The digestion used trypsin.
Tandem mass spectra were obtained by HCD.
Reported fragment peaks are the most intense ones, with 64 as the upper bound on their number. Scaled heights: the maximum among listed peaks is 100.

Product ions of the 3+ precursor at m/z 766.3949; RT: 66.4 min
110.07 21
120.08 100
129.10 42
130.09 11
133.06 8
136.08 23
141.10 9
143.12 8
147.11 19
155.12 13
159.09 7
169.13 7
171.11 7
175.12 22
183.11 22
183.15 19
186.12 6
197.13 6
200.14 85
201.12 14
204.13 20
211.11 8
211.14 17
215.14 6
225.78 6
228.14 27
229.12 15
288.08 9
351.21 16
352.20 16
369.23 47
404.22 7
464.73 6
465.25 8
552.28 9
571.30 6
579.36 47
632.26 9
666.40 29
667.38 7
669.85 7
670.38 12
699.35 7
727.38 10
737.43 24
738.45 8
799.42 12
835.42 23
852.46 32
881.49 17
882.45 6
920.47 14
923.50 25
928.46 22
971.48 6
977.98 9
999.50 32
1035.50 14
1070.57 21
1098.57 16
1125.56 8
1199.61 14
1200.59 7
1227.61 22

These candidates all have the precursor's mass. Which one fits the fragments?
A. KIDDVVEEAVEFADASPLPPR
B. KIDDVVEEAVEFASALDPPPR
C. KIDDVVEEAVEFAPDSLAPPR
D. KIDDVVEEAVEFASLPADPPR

The answer is KIDDVVEEAVEFADASPLPPR, option A. Per candidate, the matched b and y ions number 16 for A, 14 for B, 14 for C and 14 for D.

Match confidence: firm
Annotated peaks:
175.12	y_1
369.23	y_3
579.36	y_5
666.40	y_6
737.43	y_7
852.46	y_8
923.50	y_9
1070.57	y_10
1199.61	y_11
670.38	b_6
799.42	b_7
928.46	b_8
464.73	b_8^2+
999.50	b_9
1098.57	b_10
1227.61	b_11
352.20	y_3-17
143.12	int. AV-28
171.11	int. AV
183.15	int. PL-28
201.12	int. ID-28
211.14	int. PL
229.12	int. ID
120.08	F immonium
Further peaks fit a co-eluting peptide: NLDDGITDDQLRELFSNFGK/3 at m/z 766.38, with y_1 147.11, y_2 204.13, b_2 228.14, y_3 351.21, y_4 465.25, y_5 552.28, y_6 699.35